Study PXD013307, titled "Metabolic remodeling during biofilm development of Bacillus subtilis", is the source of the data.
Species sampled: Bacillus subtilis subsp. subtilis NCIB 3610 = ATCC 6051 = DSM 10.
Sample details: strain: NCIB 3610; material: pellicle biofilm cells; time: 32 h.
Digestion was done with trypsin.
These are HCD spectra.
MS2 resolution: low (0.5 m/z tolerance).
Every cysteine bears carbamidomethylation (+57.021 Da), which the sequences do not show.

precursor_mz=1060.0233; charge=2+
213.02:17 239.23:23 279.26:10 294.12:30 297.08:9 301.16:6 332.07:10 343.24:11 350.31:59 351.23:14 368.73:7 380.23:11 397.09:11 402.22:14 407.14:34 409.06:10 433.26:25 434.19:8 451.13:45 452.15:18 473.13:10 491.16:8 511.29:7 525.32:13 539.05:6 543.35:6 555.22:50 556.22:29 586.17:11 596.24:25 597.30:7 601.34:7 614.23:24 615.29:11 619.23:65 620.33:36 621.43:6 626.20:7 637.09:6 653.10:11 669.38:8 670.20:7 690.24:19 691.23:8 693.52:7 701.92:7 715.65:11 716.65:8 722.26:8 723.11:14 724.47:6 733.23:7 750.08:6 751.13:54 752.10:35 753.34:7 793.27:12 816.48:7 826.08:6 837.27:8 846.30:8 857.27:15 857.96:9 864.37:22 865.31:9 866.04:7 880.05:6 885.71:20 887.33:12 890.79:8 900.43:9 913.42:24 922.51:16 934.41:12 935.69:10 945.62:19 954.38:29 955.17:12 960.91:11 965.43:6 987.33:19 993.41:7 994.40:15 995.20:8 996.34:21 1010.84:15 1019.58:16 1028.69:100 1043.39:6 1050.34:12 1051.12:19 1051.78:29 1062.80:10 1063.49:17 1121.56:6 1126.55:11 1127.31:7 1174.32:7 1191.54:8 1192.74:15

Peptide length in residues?
20 amino acid residues.

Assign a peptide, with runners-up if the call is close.
VIHTYHIEGAGGGHAPDIM(ox)K
How sure: very high, 99%

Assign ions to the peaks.
213.02	b(2)
294.12	y(2)
332.07	b(3)-18
350.31	b(3)
351.23	b(3) iso1
407.14	y(3)
433.26	b(4)-18
434.19	b(4)-18 iso1
451.13	b(4)
452.15	b(4) iso1
586.17	a(5)
596.24	b(5)-18
597.30	b(5)-18 iso1
614.23	b(5)
615.29	b(5) iso1
619.23	y(5)
690.24	y(6)
691.23	y(6) iso1
733.23	b(6)-18
751.13	b(6) or b(15)(2+)
846.30	b(7)-18
864.37	b(7)
865.31	b(7) iso1
965.43	a(8)
993.41	b(8)
1051.12	precursor-18(2+)
1121.56	b(10)
1126.55	y(12)

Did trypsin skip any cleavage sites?
None.

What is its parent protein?
Urease subunit alpha (ureC, P77837), residues 270 to 289.

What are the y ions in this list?
y2, y3, y5, y6 and y12.

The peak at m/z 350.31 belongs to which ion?
m/z 350.31 is due to b(3), that is, the first 3 residues (VIH), charge 1+.